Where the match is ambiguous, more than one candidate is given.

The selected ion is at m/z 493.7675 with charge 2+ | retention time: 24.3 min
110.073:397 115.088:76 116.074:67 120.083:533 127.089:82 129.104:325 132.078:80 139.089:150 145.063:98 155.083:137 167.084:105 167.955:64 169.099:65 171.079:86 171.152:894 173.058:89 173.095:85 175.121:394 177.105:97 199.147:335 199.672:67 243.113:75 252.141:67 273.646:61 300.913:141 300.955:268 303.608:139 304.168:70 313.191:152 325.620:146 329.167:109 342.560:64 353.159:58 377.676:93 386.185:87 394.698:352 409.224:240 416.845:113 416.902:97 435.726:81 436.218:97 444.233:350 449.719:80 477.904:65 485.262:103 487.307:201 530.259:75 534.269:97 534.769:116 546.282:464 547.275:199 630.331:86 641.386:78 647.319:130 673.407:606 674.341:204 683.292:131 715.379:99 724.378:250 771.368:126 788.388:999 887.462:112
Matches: {"VVNQHAYR": "high"}
Modifications: none
Chemical formula: C43H67N15O12
Peptide ends: one end was not made by the enzyme
Interpreted peaks:
ion	m/z
y1	175.121
y3	409.224
y4	546.282
y4^2+	273.646
y5	674.341
y6	788.388
y6^2+	394.698
y7	887.462
y7^2+	444.233
b2	199.147
b3	313.191
y5-NH3^2+	329.167
y6-NH3	771.368
y6-NH3^2+	386.185
y7-NH3^2+	435.726
a2	171.152
int(NQ)	243.113
Imm-H	110.073

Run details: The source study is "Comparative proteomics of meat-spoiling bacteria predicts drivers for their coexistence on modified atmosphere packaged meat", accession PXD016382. Experimental condition: material: bacterial cells; medium: meat simulation medium; time: exponential growth phase. Protease for the digest: trypsin. Precursors were fragmented using HCD; instrument: Q Exactive HF-X.